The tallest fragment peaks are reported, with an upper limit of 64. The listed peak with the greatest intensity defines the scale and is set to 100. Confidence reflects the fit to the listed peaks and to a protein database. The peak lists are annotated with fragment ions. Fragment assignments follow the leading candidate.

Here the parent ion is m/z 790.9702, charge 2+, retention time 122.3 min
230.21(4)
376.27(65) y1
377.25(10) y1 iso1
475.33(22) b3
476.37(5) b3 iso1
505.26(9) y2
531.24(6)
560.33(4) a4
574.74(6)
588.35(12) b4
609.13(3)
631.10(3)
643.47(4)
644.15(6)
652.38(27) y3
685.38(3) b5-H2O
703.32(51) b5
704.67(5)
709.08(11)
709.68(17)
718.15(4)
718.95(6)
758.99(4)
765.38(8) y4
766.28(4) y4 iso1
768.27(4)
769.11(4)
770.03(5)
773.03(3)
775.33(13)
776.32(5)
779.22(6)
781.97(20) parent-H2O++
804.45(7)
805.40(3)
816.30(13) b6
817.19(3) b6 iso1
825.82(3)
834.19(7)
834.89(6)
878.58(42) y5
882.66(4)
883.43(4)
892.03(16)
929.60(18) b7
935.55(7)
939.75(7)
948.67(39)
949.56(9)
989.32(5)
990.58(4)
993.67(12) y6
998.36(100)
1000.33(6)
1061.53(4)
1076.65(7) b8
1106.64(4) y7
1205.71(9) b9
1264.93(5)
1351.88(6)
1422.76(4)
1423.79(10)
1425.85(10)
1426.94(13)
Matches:
1. (+229.16)-SGTIDLIFEK(+229.16) | confident, 99%
Modified residues: a TMT 6/10/11-plex tag on the N-terminus and a TMT 6/10/11-plex tag on K10
Formula: C67[13C]8H123N13[15N]2O21
Theoretical neutral mass: 1579.9227 Da
Error: +2.0 ppm
Explained intensity: 47%
Bond coverage: 7 of 9
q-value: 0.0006
Protein: Eukaryotic translation initiation factor 4G (PAPYR_1561, A0ABQ8URW8)
Position in protein: 409-418
Protein's organism: Paratrimastix pyriformis
Measured neutral mass: 1579.926 Da
Peptide ends: one end was not made by the enzyme
Order not shown by the fragments: S1-T3

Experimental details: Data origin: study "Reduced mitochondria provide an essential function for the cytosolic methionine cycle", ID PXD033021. Organism of origin: Paratrimastix pyriformis. Experimental condition: material: cells; tmt channels: differential centrifugation subcellular fractions (LOPIT). Cleavage enzyme: trypsin. Setup: Orbitrap Fusion, CID. Fragment tolerance: 0.5 m/z.